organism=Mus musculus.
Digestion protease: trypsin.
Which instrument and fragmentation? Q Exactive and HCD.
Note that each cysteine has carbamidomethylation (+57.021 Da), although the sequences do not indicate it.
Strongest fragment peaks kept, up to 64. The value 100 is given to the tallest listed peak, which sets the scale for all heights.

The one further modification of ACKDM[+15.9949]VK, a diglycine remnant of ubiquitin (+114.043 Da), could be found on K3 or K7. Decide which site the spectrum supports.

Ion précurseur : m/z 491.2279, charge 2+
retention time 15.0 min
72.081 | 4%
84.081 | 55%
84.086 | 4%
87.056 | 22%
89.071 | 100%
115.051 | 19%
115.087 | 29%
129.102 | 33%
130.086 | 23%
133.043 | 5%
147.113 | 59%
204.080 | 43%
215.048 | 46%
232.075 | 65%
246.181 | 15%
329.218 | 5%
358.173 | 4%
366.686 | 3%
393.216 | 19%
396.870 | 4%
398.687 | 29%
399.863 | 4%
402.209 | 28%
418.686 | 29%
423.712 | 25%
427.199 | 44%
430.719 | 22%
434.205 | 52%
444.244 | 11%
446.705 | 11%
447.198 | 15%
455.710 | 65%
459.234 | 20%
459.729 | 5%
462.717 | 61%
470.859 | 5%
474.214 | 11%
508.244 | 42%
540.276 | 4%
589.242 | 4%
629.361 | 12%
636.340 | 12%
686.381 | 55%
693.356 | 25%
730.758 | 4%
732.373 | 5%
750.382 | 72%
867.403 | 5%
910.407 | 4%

Take y1 at 147.113, y3 at 393.216 and y4 at 508.244: this evidence fits K3 and not K7. The position is K3, as in ACK[+114.0429]DM[+15.9949]VK.

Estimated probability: 0.99
Peaks accounted for:
m/z 72.081: V immonium
m/z 84.081: K-NH3 immonium
m/z 129.102: y1-H2O
m/z 130.086: y1-NH3
m/z 133.043: C(cam) immonium
m/z 147.113: y1
m/z 204.080: a2
m/z 232.075: b2
m/z 246.181: y2
m/z 329.218: y3-CH4SO
m/z 366.686: y5-H2O++
m/z 393.216: y3
m/z 423.712: y6-CH4SO++
m/z 444.244: y4-CH4SO
m/z 446.705: y6-H2O++
m/z 447.198: y6-NH3++
m/z 455.710: y6++
m/z 474.214: b3
m/z 508.244: y4
m/z 589.242: b4
m/z 686.381: y5-CH4SO
m/z 732.373: y5-H2O
m/z 750.382: y5
m/z 910.407: y6